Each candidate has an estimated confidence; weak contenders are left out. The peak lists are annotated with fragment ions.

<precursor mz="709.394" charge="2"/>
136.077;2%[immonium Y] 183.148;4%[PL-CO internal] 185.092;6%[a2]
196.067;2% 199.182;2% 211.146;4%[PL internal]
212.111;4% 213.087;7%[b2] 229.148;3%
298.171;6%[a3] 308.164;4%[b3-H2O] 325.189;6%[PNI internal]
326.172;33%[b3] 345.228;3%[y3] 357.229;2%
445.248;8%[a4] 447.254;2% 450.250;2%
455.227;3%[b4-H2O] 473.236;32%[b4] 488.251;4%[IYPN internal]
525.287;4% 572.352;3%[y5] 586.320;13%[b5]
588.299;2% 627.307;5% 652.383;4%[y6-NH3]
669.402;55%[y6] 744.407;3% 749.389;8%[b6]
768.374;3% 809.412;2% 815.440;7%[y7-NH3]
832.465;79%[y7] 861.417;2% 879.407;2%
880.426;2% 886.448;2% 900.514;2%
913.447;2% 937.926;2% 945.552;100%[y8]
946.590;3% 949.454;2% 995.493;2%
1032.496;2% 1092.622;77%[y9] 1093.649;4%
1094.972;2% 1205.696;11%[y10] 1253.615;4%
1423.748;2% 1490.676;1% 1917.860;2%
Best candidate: DPLFIYPNIIGR, probability 0.99
Modified residues: none | Elemental formula: C68H104N16O17 | Calculated mass: 1416.7765 Da | Neutral mass: 1416.773 Da

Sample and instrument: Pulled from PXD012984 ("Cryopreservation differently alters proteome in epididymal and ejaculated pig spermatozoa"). This sample is of Sus scrofa domesticus origin. Sperm pellets extracted in urea/thiourea/CHAPS buffer, cleaned by 1D SDS-PAGE, in-gel trypsin digestion; nanoLC C18 180 min gradient on TripleTOF 5600, data-dependent acquisition for the spectral library and SWATH for quantification. The sample was digested using trypsin. Acquired on TripleTOF 5600.